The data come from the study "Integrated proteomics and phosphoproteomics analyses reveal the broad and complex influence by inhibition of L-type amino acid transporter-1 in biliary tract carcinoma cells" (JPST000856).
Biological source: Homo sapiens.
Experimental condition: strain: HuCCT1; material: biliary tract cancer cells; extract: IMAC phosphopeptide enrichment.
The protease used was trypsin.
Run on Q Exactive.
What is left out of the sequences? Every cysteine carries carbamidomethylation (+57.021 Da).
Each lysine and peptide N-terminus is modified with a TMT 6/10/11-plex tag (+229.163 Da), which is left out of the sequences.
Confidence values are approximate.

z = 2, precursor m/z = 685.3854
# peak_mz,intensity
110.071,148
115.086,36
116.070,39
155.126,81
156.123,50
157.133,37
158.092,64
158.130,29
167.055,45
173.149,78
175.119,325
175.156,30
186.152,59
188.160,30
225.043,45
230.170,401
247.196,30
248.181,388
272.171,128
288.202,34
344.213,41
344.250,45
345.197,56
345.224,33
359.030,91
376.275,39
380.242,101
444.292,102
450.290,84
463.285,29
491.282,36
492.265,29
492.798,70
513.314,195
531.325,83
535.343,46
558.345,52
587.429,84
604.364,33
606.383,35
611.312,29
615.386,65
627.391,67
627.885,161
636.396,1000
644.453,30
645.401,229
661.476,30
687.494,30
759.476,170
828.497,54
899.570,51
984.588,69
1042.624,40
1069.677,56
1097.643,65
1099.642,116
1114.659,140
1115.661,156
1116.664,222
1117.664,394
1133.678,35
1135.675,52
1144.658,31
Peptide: KGDS(+79.97)VGLR - 0.99
Modifications: phosphorylation on S4
Elemental formula: C50[13C]8H103N14[15N]2O19P
Monoisotopic mass: 1368.7532 Da
Error: +2.2 ppm
Share of listed intensity explained: 40%
Bond coverage: 7 of 7
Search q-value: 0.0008
Interpreted peaks:
158.09 → y1-17
175.12 → y1
230.17 → cleaved tag
288.20 → y2
345.22 → y3
444.29 → y4
492.80 → b6-98^2+
513.31 → y5-98
587.43 → b1
636.40 → precursor-98^2+
644.45 → b2
759.48 → b3
828.50 → b4-98
984.59 → b6-98